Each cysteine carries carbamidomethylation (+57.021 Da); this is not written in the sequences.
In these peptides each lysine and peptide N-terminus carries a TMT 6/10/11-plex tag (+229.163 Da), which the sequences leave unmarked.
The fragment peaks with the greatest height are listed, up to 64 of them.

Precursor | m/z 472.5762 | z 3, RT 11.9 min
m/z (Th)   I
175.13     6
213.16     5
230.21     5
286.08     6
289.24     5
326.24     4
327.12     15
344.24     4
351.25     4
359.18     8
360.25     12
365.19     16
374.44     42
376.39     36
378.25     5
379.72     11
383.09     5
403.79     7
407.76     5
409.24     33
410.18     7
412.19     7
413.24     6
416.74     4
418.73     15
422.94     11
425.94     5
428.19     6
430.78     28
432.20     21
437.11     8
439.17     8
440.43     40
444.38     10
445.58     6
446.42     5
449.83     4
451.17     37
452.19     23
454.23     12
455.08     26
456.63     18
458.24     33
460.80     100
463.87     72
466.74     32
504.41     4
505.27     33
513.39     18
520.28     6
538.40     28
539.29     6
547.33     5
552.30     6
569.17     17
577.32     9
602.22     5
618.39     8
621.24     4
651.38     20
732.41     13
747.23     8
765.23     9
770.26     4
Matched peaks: [(175.13, "y1"), (326.24, "y5²⁺"), (359.18, "b1"), (374.44, "b5-H2O²⁺"), (409.24, "y3"), (410.18, "y3+i"), (430.78, "b6-H2O²⁺"), (466.74, "parent-H2O³⁺"), (504.41, "b7²⁺"), (538.40, "y4"), (539.29, "y4+i"), (577.32, "b3"), (651.38, "y5"), (765.23, "b5")]
Possible identities:
1. EAM[+15.9949]STIEPHR - 99%
Mods: oxidation on M3
Elemental formula: C56[13C]4H99N16[15N]O20S
Precursor mass error: -0.7 ppm
Explained intensity: 24%
Bond coverage: 6 of 9
Source protein: Lysine-specific demethylase 3A (KDM3A, Q9Y4C1)
Location: 638-647
Species: Homo sapiens

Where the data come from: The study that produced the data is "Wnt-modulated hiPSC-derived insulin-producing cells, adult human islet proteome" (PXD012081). The sample analysed here came from Homo sapiens. Recorded for this sample: run type: fraction series; material: hiPSC-derived pancreatic endocrine cells and adult pancreatic islets (mixed in TMT pool); extract: basic pH reversed-phase peptide fraction. The proteins had been digested by trypsin. Fragment spectra were generated by CID and measured on Orbitrap Fusion. Low-resolution MS/MS; allow 0.5 m/z on fragment masses.